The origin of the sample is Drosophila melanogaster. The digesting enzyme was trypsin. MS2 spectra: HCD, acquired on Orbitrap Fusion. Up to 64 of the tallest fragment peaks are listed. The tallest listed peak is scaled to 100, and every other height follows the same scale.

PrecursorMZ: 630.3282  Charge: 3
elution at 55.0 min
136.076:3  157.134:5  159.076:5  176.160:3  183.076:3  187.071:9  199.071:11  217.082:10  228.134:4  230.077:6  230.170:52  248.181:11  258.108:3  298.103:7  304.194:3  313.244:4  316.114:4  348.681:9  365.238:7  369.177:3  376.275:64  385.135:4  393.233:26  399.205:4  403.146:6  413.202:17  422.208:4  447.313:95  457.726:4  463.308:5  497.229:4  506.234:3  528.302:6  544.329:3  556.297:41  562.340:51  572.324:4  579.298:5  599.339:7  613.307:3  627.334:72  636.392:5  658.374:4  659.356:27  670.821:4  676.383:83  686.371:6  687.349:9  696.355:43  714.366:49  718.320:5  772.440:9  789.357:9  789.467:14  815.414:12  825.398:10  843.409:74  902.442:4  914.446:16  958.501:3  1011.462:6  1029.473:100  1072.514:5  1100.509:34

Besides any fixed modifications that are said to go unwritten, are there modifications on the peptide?
Yes. Present: a TMT 6/10/11-plex tag on the N-terminus and a TMT 6/10/11-plex tag on K13.

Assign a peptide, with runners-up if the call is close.
#1 [TMT6plex]-YYASEADALNDAK[TMT6plex], probability 99%

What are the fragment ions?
{"y1": 376.275, "y2": 447.313, "y3": 562.340, "y4": 676.383, "y5": 789.467, "b1": 393.233, "b2": 556.297, "b3": 627.334, "b4": 714.366, "b5": 843.409, "b6": 914.446, "b7": 1029.473, "b8": 1100.509, "y3-H2O": 544.329, "y4-H2O": 658.374, "y4-NH3": 659.356, "y5-NH3": 772.440, "y7-NH3": 958.501, "y9-H2O 2+": 579.298, "b4-H2O": 696.355, "b5-H2O": 825.398, "b7-H2O": 1011.462, "a1": 365.238, "a2": 528.302, "a3": 599.339, "a4": 686.371, "a5": 815.414, "a8": 1072.514, "int AS": 159.076, "int AD": 187.071, "int SE-H2O": 199.071, "int SE": 217.082, "int LN": 228.134, "int ND": 230.077, "int ADA": 258.108, "int EAD-H2O": 298.103, "int EAD": 316.114, "int SEAD": 403.146, "immonium Y": 136.076, "cleaved tag": 230.170}

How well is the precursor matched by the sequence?
The error is +0.4 ppm, given a calculated m/z of 630.3279.

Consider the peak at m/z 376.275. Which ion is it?
The annotation at m/z 376.275 is y1, which stands for the last residue (K), charge 1+.